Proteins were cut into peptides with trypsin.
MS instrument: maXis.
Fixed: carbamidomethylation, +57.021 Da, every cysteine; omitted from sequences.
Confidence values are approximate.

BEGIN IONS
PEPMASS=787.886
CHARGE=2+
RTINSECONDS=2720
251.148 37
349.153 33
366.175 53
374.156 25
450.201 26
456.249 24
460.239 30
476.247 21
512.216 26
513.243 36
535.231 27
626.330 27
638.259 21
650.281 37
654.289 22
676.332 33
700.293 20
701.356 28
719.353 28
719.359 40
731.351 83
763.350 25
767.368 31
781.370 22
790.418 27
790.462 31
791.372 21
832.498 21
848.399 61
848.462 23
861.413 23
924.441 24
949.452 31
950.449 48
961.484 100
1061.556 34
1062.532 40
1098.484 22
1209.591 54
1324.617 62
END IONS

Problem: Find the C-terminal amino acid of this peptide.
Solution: K, lysine.

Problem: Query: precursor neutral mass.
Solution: First m/z − 1.00728, then × 2: 1573.757 Da.

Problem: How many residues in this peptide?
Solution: The peptide is 13 residues long.

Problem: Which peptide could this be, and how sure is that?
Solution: IHDFLWLAEDGMK
Match probability: 0.99

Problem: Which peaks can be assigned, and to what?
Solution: 450.20 (y4), 650.28 (y6), 763.35 (y7), 949.45 (y8), 1062.53 (y9), 1209.59 (y10), 1324.62 (y11), 731.35 (y12++), 251.15 (b2), 366.18 (b3), 513.24 (b4), 626.33 (b5)

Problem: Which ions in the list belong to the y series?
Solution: y4, y6, y7, y8, y9, y10, y11 and y12.

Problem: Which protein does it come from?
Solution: Cycloartenol synthase (CAS1, P38605), residues 394 to 406 (not unique: other genes encoding it, 3).